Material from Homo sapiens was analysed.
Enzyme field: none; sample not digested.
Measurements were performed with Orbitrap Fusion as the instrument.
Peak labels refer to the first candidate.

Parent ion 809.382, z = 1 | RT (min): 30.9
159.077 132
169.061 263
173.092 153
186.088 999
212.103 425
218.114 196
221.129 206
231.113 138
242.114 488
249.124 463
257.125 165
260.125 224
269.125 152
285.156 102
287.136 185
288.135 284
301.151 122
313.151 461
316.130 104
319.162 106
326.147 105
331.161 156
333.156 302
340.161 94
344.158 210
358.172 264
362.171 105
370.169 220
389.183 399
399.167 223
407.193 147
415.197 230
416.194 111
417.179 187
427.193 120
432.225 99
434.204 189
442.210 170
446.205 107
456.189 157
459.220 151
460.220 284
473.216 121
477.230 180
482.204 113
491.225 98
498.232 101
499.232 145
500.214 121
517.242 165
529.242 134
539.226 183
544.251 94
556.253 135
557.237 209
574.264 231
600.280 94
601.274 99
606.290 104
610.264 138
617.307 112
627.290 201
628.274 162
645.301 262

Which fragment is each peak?
218.114: y3
319.162: y4
477.230: y6
186.088: b2
333.156: b3
434.204: b4
491.225: b5
301.151: y4-H2O
358.172: y5-H2O
459.220: y6-H2O
606.290: y7-H2O
416.194: b4-H2O
417.179: b4-NH3
473.216: b5-H2O
574.264: b6-H2O
645.301: b7-H2O
242.114: internal TGT-H2O
260.125: internal TGT
287.136: internal GTAG
331.161: internal TGTA
407.193: internal FTGT

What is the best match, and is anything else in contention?
GQFTGTAGA
Estimated probability: 0.99

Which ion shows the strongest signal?
The ion observed at m/z 186.088 is b2. It represents the first 2 residues (GQ), charge 1+.

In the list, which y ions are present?
y3, y4 and y6.

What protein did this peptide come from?
Wilms tumor protein (WT1, P19544), residues 98 to 106.

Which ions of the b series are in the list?
b2, b3, b4 and b5.